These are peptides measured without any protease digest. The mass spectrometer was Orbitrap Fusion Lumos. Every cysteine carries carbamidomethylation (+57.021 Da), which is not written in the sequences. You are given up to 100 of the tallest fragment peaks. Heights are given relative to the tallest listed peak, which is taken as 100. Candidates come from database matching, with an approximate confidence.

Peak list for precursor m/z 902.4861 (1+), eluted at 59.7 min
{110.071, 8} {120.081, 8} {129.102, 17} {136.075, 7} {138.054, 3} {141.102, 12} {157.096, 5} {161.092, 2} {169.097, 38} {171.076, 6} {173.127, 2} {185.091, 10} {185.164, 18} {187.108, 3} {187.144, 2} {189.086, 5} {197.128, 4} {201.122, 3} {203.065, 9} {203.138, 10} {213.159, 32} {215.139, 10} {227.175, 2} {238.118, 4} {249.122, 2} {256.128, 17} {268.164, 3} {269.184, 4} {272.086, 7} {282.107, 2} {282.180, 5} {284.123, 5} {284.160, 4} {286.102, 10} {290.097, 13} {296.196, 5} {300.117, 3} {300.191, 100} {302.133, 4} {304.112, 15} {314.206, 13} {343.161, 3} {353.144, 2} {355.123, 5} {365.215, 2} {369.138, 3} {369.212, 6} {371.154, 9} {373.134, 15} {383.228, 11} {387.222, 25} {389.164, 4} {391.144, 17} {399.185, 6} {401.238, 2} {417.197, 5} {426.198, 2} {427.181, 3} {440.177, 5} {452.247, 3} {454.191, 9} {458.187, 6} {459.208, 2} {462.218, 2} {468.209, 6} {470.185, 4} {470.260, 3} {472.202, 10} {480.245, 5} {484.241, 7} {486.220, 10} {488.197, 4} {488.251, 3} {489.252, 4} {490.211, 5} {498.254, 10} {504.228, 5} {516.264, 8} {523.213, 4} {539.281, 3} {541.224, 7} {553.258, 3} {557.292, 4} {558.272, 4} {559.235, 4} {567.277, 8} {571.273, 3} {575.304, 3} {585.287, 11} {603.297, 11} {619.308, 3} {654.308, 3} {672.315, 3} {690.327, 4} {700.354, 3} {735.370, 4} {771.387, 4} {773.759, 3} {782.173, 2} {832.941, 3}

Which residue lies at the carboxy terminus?
Residue: leucine or isoleucine (L/I).

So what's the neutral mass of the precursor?
901.479 Da; that is (m/z − 1.00728) times 1.

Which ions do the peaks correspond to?
203.138 -> y(2)+, 300.191 -> y(3)+, 387.222 -> y(4)+, 690.327 -> y(7)+, 213.159 -> b(2)+, 314.206 -> b(3)+, 401.238 -> b(4)+, 516.264 -> b(5)+, 603.297 -> b(6)+, 700.354 -> b(7)+, 771.387 -> b(8)+, 282.180 -> y(3)-H2O+, 369.212 -> y(4)-H2O+, 484.241 -> y(5)-H2O+, 571.273 -> y(6)-H2O+, 672.315 -> y(7)-H2O+, 383.228 -> b(4)-H2O+, 498.254 -> b(5)-H2O+, 585.287 -> b(6)-H2O+, 185.164 -> a(2)+, 575.304 -> a(6)+, 238.118 -> internal-SPA-H2O, 256.128 -> internal-SPA, 272.086 -> internal-SDS-H2O, 282.107 -> internal-DSP-H2O, 286.102 -> internal-TSD-H2O, 290.097 -> internal-SDS, 300.117 -> internal-DSP, 304.112 -> internal-TSD, 371.154 -> internal-DSPA, 391.144 -> internal-TSDS, 417.197 -> internal-LTSD

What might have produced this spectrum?
VLTSDSPAL (confidence 99%)